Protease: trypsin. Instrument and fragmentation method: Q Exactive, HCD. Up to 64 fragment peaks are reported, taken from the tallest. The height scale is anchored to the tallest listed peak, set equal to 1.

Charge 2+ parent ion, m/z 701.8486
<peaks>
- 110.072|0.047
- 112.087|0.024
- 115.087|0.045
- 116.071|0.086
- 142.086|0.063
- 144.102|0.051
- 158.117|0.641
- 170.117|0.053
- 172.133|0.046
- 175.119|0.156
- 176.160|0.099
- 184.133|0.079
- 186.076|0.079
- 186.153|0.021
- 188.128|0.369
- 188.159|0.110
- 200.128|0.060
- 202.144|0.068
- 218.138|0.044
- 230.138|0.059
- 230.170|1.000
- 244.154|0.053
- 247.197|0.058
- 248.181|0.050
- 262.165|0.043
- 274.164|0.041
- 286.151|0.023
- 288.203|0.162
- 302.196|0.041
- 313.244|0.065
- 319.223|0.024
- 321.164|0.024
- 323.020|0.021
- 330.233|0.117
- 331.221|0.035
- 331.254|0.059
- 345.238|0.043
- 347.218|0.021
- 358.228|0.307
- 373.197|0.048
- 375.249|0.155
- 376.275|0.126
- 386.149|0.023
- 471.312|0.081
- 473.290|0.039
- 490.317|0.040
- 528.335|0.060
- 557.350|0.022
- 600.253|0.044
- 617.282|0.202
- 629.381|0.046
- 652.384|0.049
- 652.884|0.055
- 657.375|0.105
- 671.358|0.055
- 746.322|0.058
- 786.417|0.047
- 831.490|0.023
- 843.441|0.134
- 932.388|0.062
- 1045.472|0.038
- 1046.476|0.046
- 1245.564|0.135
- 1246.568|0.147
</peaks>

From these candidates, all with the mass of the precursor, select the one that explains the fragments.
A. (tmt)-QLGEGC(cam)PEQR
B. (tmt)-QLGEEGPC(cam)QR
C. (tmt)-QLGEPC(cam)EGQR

Answer: B

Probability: 99%
Matched peaks: y1 175.119, y5 617.282, y6 746.322, y8 932.388, y9 1045.472, b1 358.228, b2 471.312, b3 528.335, b4 657.375, b5 786.417, b6 843.441, y2-NH3 286.151, y5-NH3 600.253, a1 330.233, a4 629.381, internal PC(cam)Q 386.149, imm. R-NH3 112.087, tag ion 230.170, y9 M+1 1046.476